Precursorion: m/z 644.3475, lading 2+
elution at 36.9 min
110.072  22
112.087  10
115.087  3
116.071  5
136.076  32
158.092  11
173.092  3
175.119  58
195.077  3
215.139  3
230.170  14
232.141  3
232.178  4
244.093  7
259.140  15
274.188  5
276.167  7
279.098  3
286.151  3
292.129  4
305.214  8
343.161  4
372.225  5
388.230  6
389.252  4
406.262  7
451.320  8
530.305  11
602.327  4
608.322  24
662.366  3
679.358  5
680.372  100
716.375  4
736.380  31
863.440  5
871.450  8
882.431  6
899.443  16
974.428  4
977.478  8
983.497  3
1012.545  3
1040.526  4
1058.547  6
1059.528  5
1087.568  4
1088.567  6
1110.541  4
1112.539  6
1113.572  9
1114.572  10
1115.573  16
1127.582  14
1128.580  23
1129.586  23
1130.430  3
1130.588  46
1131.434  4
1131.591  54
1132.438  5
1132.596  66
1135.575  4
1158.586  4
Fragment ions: y1 175.119, y2 276.167, y3 389.252, y6 680.372, y8 882.431, b1 406.262, b3 608.322, b4 679.358, b5 736.380, b6 899.443, b8 1113.572, y1-NH3 158.092, y2-NH3 259.140, y3-NH3 372.225, y6-H2O 662.366, a6 871.450, internal LT 215.139, internal DAG 244.093, internal AGY 292.129, imm(R-NH3) 112.087, imm(Y) 136.076, intact tag 305.214, b8 13C 1114.572
Rank 1: [+304.2071]-TSDAGYLTR
Estimated confidence: 99%
Close rivals: none
PTMs: a TMTpro tag on the N-terminus | Share of listed intensity explained: 48% | Bond coverage: 7 of 8 | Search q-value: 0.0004 | Protein match: DNA-directed RNA polymerase subunit beta'' (rpoC2, P56764) | Location: 196-204 | Species: Arabidopsis thaliana | Stretches of unproven order: S2-D3

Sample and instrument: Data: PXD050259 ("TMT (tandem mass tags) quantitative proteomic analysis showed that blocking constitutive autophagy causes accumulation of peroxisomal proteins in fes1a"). Sample origin: Arabidopsis thaliana. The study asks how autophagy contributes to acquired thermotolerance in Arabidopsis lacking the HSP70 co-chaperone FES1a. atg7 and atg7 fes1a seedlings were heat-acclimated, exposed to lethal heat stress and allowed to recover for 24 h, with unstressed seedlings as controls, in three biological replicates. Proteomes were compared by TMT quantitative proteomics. Experimental condition: material: seedlings; medium: MS solid medium. Enzymatic digestion was performed using trypsin. Precursors were fragmented using HCD; instrument: Q Exactive HF.